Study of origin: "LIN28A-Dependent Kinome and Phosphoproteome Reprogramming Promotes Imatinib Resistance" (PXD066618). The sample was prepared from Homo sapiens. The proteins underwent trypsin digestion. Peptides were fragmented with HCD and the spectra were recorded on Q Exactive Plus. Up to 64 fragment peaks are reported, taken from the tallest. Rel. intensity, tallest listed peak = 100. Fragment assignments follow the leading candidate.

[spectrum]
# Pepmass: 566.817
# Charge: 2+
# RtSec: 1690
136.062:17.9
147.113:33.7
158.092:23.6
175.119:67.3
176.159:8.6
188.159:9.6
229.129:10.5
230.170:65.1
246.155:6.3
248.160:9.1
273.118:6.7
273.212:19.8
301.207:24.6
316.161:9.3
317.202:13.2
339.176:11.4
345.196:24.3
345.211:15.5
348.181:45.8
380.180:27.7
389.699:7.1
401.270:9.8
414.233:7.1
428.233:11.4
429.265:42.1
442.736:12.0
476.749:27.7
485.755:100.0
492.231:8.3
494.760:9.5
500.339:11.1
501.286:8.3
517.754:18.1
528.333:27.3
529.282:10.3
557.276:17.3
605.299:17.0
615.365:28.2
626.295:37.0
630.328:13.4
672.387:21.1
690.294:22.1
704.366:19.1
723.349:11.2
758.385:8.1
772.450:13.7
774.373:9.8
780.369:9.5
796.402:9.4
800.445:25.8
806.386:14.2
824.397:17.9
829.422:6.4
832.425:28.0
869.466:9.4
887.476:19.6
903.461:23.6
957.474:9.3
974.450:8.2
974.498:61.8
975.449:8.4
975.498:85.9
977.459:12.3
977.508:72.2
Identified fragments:
* 175.119 = y1 +R
* 246.155 = y2 +A
* 605.299 = y6
* 704.366 = y7 +V
* 832.425 = y8 +Q
* 301.207 = b1 +(tmt)-A
* 429.265 = b2 +Q
* 528.333 = b3 +V
* 615.365 = b4 +S
* 672.387 = b5 +G
* 800.445 = b6 +Q
* 887.476 = b7 +S
* 158.092 = y1-NH3
* 229.129 = y2-NH3
* 316.161 = y3-NH3
* 869.466 = b7-H2O
* 273.212 = a1
* 401.270 = a2
* 500.339 = a3
* 772.450 = a6
* 273.118 = int(SGQ)
* 230.170 = intact tag
Best candidate: (tmt)-AQVSGQSAR
Assignment confidence: 99%
Other candidates: none found
Modified residues: a TMT 6/10/11-plex tag on the N-terminus; Molecular formula: C43[13C]4H82N15[15N]O16; Cleavages seen: 8 of 8; Taxon: Homo sapiens; Order not fixed by the main ion series: none